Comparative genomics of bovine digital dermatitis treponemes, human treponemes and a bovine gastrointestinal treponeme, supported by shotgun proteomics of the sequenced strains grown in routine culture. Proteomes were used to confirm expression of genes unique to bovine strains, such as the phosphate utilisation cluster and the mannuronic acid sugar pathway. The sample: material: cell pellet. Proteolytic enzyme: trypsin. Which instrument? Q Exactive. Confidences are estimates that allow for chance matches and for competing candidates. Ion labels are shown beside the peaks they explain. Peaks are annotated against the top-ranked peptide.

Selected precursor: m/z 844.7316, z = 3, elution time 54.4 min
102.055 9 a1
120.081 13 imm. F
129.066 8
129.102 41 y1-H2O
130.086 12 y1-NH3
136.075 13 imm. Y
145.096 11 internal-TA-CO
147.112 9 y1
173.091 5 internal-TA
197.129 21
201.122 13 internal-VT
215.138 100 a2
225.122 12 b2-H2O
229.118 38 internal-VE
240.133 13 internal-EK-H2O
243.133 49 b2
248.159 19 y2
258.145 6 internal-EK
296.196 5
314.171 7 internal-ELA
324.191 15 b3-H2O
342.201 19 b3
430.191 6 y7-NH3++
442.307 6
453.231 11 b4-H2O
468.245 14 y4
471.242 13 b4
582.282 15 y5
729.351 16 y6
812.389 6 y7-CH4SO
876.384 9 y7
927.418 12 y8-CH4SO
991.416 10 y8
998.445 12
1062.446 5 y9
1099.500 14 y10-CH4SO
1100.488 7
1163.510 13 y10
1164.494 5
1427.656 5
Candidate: EIVELAEKEGDGVTADM[+15.9949]FNGYTK
Estimated confidence: 99%
Runners-up: -
Mods: oxidation on M17
Chemical formula: C109H170N26O41S
Calculated mass: 2531.1738 Da
Precursor mass error: -0.3 ppm
Explained intensity: 89%
Backbone bonds with an ion: 12 of 22
Source protein: Ferritin/DPS domain-containing protein (HMPREF9195_00594, A0AA87NTL7)
Precursor neutral mass: 2531.173 Da